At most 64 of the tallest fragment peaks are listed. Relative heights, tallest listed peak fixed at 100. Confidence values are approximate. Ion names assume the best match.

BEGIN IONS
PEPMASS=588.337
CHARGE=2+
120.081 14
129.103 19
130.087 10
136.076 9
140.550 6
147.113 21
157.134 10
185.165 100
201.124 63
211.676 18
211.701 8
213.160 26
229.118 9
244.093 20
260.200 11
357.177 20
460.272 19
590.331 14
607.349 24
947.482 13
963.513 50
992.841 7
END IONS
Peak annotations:
y1 +K 147.11
y2 +L 260.20
y4 +AE 460.27
y5 +F 607.35
y8 +DQL 963.51
b2 +VL 213.16
y1-18 129.10
y1-17 130.09
a2 185.17
int(LD-28) 201.12
int(LD) 229.12
int(DQ) 244.09
int(LDQ) 357.18
Imm-F 120.08
Proposed sequence: VLDQLFAELK
Confidence in the match: 99%
Modified residues: none; Bonds covered: 5 of 9; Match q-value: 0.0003; Neutral mass: 1174.659 Da; Stretches of unproven order: V1-L2, D3-L5, A7-E8

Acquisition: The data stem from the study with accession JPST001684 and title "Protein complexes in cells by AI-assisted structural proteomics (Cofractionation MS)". The biological source of the sample is Bacillus subtilis subsp. subtilis str. 168. Sample conditions: strain: 168. The peptides result from digestion with trypsin. Instrument used: Q Exactive.